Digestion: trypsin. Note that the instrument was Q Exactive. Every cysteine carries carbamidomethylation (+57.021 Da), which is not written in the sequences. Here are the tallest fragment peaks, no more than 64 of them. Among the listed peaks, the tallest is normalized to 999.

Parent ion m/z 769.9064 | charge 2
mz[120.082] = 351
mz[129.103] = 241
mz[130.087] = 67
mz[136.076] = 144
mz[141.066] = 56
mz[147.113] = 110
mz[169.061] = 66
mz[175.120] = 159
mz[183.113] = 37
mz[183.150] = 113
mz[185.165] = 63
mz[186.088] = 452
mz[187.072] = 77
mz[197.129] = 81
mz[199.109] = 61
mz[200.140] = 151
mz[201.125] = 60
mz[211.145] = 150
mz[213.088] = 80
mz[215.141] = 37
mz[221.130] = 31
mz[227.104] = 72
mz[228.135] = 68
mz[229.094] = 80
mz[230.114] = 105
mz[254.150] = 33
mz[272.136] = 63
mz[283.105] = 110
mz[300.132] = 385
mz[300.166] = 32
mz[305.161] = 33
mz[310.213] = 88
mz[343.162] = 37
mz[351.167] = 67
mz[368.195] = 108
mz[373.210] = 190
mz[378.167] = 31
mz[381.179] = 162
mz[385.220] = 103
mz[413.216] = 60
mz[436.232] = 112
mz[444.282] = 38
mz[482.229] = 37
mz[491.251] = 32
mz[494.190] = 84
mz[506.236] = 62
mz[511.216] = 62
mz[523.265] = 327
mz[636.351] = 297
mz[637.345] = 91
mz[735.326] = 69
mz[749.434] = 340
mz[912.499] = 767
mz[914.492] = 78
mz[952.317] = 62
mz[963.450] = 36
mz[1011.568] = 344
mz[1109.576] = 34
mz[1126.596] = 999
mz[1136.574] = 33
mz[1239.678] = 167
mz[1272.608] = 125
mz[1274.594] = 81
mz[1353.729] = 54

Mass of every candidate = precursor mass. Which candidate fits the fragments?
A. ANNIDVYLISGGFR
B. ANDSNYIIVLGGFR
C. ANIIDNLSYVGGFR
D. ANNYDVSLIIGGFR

Option A. Matched b and y ions: 13 for A, 4 for B, 4 for C and 6 for D.

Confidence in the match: 99%
Fragment assignments: 1126.596 y10, 912.499 y8, 186.088 b2, 300.132 b3, 120.082 imm F, 1011.568 y9, 749.434 y7, 523.265 y5, 636.351 y6, 1239.678 y11, 175.120 y1, 200.140 NI-CO internal, 136.076 imm Y, 436.232 y4, 283.105 b3-NH3, 385.220 a4, 229.094 NN internal, 228.135 NI internal, 169.061 b2-NH3, 272.136 a3, 506.236 y5-NH3, 511.216 b5-NH3, 413.216 b4, 201.125 IS internal, 1353.729 y12, 343.162 NID internal, 183.113 IS-H2O internal, 1109.576 y10-NH3, 305.161 y2-NH3, 491.251 IDVY internal, 378.167 DVY internal